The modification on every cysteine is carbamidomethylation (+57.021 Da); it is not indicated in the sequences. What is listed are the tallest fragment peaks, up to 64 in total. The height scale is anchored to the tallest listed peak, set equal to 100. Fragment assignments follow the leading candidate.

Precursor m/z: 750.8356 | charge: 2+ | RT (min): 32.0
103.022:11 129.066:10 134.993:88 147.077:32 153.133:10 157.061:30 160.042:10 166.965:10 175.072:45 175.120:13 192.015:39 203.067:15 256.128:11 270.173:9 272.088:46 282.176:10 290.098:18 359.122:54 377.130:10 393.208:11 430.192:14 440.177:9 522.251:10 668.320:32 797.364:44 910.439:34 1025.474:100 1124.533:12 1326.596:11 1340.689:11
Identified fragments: [(153.133, "y_1 +K[+6.0201]"), (282.176, "y_2 +E"), (668.320, "y_5 +EQE"), (797.364, "y_6 +E"), (910.439, "y_7 +I"), (1025.474, "y_8 +D"), (1124.533, "y_9 +V"), (1326.596, "y_11 +DS"), (175.072, "b_2 +SS"), (290.098, "b_3 +D"), (377.130, "b_4 +S"), (393.208, "y_3-H2O"), (522.251, "y_4-NH3"), (157.061, "b_2-H2O"), (272.088, "b_3-H2O"), (359.122, "b_4-H2O"), (147.077, "a_2"), (203.067, "SD internal")]
Sequence: SSDSVDIEEQEEK[+6.0201] - 99%
Modifications: a heavy SILAC label on K13; Calculated mass: 1499.6571 Da; Intensity explained: 69%; Protein match: Telomere-associated protein RIF1 (Rif1, Q6PR54); Position in protein: 1562-1574; Neutral mass: 1499.657 Da; Stretches of unproven order: E9-E11

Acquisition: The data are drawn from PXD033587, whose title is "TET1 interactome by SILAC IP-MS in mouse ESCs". The sample derives from Mus musculus. Conditions of this sample: material: embryonic stem cells; silac mix: Tet1 FLAG IP (light) vs empty vector IP (heavy). The digestion used trypsin. Tandem mass spectra were obtained on LTQ Orbitrap Velos by means of HCD fragmentation.